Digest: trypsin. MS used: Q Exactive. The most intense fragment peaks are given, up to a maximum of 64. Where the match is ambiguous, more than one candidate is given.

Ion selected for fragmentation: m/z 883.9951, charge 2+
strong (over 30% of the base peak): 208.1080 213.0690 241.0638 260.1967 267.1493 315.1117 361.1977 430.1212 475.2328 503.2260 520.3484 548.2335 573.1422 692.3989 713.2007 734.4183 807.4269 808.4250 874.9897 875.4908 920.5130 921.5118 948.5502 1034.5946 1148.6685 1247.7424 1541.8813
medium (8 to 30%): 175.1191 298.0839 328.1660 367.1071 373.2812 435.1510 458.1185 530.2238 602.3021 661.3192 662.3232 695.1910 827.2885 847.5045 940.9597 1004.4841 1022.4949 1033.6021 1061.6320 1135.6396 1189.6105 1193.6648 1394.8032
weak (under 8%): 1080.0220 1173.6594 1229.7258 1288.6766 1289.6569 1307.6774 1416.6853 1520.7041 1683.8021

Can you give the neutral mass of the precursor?
The expression (m/z − 1.00728) × 2 evaluates to 1765.976 Da.

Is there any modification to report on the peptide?
No.

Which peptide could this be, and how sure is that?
{"QPFFVSLTLPYSVIR": "99%"}

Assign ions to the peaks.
{"175.1191": "y1 +R", "734.4183": "y6", "847.5045": "y7 +L", "948.5502": "y8 +T", "1061.6320": "y9 +L", "1148.6685": "y10 +S", "1247.7424": "y11 +V", "1394.8032": "y12 +F", "1541.8813": "y13 +F", "1229.7258": "y11-H2O", "208.1080": "b2-H2O", "503.2260": "b4-NH3", "602.3021": "b5-NH3", "874.9897": "precursor-H2O^2", "875.4908": "precursor-NH3^2"}

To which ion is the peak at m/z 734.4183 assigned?
Assignment for m/z 734.4183: y6, i.e. the last 6 residues (PYSVIR), charge 1+.

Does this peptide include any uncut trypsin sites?
Zero.